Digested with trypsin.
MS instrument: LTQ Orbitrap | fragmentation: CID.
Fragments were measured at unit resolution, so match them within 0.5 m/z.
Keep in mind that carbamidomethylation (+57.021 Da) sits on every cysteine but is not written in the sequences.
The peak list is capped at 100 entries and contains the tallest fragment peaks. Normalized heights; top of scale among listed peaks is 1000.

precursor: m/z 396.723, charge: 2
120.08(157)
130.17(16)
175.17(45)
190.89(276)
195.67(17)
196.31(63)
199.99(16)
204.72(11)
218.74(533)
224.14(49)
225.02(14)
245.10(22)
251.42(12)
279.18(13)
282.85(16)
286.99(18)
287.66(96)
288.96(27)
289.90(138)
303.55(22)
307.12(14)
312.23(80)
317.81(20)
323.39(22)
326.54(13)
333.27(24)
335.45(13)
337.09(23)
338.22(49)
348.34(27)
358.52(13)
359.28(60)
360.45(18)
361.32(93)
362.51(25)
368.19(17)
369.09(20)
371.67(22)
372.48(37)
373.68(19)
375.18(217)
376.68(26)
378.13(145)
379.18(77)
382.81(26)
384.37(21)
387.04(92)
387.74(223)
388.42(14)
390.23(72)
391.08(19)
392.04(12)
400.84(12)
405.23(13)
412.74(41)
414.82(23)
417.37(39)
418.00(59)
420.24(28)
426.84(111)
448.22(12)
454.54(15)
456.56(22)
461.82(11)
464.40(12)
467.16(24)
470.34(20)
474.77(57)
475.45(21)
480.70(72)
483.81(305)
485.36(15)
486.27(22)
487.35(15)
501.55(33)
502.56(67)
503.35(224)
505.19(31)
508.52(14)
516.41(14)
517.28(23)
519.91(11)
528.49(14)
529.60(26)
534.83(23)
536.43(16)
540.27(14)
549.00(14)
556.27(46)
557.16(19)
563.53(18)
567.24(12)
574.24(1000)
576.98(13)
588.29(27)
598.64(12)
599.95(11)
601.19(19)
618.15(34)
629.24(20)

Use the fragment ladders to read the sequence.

Precursor record: m/z 396.723 | charge 2+ | neutral mass 791.431 Da.

y-ion series, C-terminus onward, starting at 19.018 (water plus a proton):
y? 375.18: +356.16 = a stretch that the mass alone does not identify
y? 503.35: +128.17 = K/Q
y? 574.24: +70.89 = A
Subtract the last y ion from the whole peptide (MH+): 218.20 = perhaps A + F, or A + M(+15.99), or M + S (order unknown)

b series, N-terminal residue first, counted from a proton (1.007):
b2 218.74: +217.73 = perhaps A + F, or A + M(+15.99), or M + S (order unknown)
b3 289.90: +71.16 = A
b4 418.00: +128.10 = K/Q
b5 505.19: +87.19 = S
b6 618.15: +112.96 = L/I
The last b ion falls 156.28 short of MH+ minus water, which corresponds to R

These singly charged ions give only part of the sequence: <217.73>A(K/Q)SLR. L stands for leucine or isoleucine, which have the same mass.

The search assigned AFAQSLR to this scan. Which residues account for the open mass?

217.73: AF, 218.106 by calculation
The peptide's calculated mass is 791.429 Da.

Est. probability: 0.99
Fragment assignments:
* 120.08 = imm(F)
* 190.89 = a2
* 218.74 = b2
* 287.66 = y5++
* 289.90 = b3
* 361.32 = y6++
* 375.18 = y3
* 387.74 = precursor-H2O++
* 418.00 = b4
* 503.35 = y4
* 505.19 = b5
* 556.27 = y5-H2O
* 557.16 = y5-H2O isotope
* 574.24 = y5
* 618.15 = b6